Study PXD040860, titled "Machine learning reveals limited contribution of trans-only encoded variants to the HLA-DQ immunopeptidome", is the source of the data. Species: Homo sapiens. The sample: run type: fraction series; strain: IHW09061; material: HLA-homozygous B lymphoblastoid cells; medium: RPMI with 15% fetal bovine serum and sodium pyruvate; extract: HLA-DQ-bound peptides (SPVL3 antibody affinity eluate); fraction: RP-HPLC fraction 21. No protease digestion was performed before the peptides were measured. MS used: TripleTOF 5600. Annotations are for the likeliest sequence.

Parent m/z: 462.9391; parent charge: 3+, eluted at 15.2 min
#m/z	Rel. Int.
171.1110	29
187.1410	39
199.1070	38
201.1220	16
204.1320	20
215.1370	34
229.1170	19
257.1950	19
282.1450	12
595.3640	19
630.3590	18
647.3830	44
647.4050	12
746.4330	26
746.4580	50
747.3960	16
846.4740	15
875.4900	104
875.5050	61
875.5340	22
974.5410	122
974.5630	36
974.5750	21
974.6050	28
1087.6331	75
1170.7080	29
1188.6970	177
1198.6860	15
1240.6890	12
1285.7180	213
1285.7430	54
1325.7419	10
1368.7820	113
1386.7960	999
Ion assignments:
  204.1320 y2 +GK
  647.3830 y6
  746.4580 y7 +V
  875.4900 y8 +E
  974.5630 y9 +V
  1087.6331 y10 +L
  1188.6970 y11 +T
  1285.7430 y12 +P
  199.1070 b2 +TP
  1240.6890 b12
  630.3590 y6-NH3
  282.1450 b3-H2O
  171.1110 a2
  1386.7960 precursor
Likeliest peptide: TPTLVEVSRSLGK 99%
Molecular formula: C60H107N17O20 | Monoisotopic mass: 1385.7878 Da | Intensity explained: 66% | Protein: Albumin (ALB, P02769) | Stretches of unproven order: S8-L11